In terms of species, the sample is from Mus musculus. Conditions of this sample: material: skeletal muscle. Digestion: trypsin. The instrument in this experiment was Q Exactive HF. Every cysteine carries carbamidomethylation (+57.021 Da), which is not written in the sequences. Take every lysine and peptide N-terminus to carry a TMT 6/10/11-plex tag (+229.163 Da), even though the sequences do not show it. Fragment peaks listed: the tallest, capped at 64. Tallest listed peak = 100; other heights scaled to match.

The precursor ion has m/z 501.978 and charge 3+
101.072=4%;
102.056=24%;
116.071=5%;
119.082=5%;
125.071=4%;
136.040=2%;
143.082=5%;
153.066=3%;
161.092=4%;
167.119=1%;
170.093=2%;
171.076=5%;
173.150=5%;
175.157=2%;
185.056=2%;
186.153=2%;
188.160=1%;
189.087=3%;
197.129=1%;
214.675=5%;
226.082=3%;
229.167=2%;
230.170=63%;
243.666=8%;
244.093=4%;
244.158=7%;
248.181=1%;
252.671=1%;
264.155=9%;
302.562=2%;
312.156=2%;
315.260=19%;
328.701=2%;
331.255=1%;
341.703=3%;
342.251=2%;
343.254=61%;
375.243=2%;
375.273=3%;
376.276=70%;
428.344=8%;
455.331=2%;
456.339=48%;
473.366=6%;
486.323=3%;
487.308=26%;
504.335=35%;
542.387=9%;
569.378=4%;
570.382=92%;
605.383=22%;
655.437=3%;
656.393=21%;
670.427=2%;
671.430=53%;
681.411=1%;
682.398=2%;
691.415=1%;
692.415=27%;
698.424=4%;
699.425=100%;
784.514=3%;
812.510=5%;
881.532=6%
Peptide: LINELSTQK
Chance of being right: 99%
Could also be: none
Chemical formula: C61[13C]8H120N14[15N]2O20; Explained intensity: 85%; Backbone bonds with an ion: 8 of 8; Taxon: Mus musculus; Neutral mass: 1502.912 Da; Order taken from the database: none
Annotation:
101.07,Imm-Q
102.06,Imm-E
161.09,int ST-CO
171.08,int ST-H2O
189.09,int ST
226.08,int NE-H2O
230.17,whole tag
244.09,int NE
244.16,y2-NH3++
252.67,y2++
315.26,a1
343.25,b1
376.28,y1
428.34,a2
456.34,b2
486.32,y2-H2O
487.31,y2-NH3
504.34,y2
542.39,a3
570.38,b3
605.38,y3
671.43,a4
681.41,b4-H2O
682.40,b4-NH3
692.42,y4
699.43,b4
784.51,a5
812.51,b5
881.53,b6-H2O